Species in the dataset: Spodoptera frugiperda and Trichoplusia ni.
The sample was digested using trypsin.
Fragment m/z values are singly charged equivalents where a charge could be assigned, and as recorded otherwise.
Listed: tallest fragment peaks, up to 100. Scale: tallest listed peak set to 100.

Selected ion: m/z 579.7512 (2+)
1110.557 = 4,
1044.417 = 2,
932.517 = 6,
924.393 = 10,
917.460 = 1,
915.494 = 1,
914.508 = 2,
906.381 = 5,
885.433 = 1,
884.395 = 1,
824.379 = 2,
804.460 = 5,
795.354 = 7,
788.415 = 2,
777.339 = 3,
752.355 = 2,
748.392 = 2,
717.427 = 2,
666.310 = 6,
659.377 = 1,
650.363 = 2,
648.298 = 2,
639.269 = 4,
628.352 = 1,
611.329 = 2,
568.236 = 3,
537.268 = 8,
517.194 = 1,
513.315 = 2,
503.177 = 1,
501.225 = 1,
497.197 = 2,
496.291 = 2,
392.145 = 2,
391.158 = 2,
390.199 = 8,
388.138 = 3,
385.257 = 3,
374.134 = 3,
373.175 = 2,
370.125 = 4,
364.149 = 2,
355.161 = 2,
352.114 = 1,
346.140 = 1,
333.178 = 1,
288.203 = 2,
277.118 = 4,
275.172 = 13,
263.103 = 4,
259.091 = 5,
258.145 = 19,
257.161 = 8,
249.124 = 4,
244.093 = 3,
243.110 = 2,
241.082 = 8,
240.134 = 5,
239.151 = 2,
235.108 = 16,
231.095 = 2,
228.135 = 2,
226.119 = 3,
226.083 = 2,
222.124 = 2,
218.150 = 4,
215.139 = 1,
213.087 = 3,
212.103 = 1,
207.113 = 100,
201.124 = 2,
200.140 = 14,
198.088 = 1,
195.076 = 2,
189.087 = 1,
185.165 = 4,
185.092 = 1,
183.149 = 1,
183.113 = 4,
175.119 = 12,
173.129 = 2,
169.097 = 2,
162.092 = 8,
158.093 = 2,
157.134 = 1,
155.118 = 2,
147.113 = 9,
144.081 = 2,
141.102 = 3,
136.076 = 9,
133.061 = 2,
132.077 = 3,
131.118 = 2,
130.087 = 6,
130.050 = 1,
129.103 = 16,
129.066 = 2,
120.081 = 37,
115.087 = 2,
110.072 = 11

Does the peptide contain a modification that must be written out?
No, none.

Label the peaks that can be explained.
immonium F (120.08), y1-H2O (129.10), y1-NH3 (130.09), y1 (147.11), a2 (207.11), b2 (235.11), int EE-H2O (241.08), int DQ (244.09), int FE-CO (249.12), y2-H2O (257.16), y2-NH3 (258.15), int EE (259.09), int FD (263.10), y2 (275.17), int FE (277.12), b3-H2O (346.14), b3 (364.15), int EEE-H2O (370.13), y3-NH3 (373.18), int EFD-H2O (374.13), int EEE (388.14), y3 (390.20), int FDQ (391.16), int EFD (392.15), y4 (537.27), y5-H2O (648.30), y5 (666.31), y6-H2O (777.34), y6 (795.35), y7-H2O (906.38), y7 (924.39)

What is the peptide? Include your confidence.
1) SFEEEFDQK	very high

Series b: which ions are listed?
b2 and b3.

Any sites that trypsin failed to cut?
None present.

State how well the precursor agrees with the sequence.
The calculated m/z equals 579.7511; accordingly, the error equals +0.1 ppm.

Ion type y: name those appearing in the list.
y1, y2, y3, y4, y5, y6 and y7.